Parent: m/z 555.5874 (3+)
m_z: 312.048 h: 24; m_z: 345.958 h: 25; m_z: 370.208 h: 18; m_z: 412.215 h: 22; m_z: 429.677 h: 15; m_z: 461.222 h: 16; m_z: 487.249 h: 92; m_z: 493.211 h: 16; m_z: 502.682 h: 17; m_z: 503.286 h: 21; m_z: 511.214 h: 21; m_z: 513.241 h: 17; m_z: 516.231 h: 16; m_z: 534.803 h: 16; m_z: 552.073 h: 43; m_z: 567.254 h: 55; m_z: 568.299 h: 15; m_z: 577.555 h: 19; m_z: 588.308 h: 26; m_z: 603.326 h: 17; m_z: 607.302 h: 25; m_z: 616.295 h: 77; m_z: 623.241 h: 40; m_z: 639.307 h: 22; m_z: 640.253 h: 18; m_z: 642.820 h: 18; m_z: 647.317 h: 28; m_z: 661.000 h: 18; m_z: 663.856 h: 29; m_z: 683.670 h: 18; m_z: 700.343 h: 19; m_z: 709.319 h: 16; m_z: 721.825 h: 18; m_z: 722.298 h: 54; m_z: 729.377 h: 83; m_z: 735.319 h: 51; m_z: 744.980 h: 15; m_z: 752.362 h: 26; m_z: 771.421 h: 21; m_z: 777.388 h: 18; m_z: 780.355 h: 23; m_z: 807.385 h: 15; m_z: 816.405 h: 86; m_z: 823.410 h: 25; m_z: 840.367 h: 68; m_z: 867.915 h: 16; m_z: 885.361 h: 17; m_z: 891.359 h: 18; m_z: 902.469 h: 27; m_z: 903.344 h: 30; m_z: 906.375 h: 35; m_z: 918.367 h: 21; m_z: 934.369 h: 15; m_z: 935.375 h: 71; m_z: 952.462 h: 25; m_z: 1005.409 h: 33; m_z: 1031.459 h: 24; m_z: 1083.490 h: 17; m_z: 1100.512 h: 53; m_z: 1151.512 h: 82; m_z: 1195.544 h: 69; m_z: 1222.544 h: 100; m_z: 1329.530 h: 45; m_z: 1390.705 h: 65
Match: VDIDAPDVSIEGPDAK with an aluminium ion in place of three protons (+23.958 Da) (unlocalised)
Confidence in the match: weak, 40%
Could also be: another sequence or form (weak, 60%)
Neutral mass: 1663.740 Da
Identified fragments: 487.25 = y5+ | 616.30 = y6+ | 729.38 = y7+ | 816.41 = y8+ | 1151.51 = y11+ | 1222.54 = y12+ | 412.22 = y4-H2O+ | 567.25 = y11-H2O++ | 918.37 = b9-H2O+ | 1031.46 = b10-H2O+

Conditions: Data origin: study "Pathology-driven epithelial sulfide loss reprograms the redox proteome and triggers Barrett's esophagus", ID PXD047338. The biological material was derived from Homo sapiens. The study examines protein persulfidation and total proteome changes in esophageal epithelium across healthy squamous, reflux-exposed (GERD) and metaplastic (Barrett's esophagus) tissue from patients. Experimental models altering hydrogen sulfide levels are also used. Conditions of this sample: material: esophageal biopsy. Protease for the digest: trypsin. Mass spectrometer: timsTOF Pro 2.